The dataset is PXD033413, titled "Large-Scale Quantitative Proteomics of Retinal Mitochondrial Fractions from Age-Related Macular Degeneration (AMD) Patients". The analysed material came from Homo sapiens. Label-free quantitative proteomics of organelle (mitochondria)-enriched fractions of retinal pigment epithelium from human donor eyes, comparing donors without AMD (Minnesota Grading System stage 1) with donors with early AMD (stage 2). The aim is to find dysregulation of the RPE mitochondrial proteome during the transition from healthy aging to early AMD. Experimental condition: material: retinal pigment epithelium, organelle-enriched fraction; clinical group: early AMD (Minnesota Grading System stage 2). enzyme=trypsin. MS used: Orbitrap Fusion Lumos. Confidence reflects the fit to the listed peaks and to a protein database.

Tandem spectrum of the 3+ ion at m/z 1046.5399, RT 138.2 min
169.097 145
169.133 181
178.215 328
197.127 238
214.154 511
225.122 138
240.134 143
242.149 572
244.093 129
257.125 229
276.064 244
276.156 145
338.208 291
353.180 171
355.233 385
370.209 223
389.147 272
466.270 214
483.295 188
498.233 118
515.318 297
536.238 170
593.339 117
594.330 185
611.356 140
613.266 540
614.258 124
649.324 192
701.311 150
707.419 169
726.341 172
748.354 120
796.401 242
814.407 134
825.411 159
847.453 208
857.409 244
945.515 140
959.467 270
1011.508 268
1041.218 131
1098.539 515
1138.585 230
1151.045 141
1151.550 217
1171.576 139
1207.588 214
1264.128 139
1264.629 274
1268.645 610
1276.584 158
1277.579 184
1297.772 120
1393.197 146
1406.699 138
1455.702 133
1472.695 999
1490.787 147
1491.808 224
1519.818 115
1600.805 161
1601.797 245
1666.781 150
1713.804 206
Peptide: QLLQQILTNEQDIKPVTTDYFLMEEK
Confidence: very high
Precursor error: -0.7 ppm
Cleavages seen: 14 of 25
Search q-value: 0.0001
Order not shown by the fragments: Q1-L2, T8-I13, P15-V16, T17-D19, M23-E24, E25-K26
Annotation: 1472.695: y12 | 242.149: b2 | 214.154: a2 | 355.233: b3 | 338.208: b3-17 | 1264.629: y21^2 M+1 | 959.467: y7 | 1601.797: y13 M+1 | 796.401: y6 | 370.209: internal LQQ | 1151.550: y19^2 M+1 | 466.270: b4-17 | 1207.588: y20^2 | 649.324: y5 | 483.295: b4 | 594.330: b5-17 | 1277.579: y10 M+1 | 536.238: y4 | 707.419: b6-17 | 1600.805: y13 | 1276.584: y10 | 276.156: y2 | 1151.045: y19^2 | 611.356: b5 | 1264.128: y21^2 | 225.122: b2-17 | 593.339: b5-18 | 1519.818: b13-18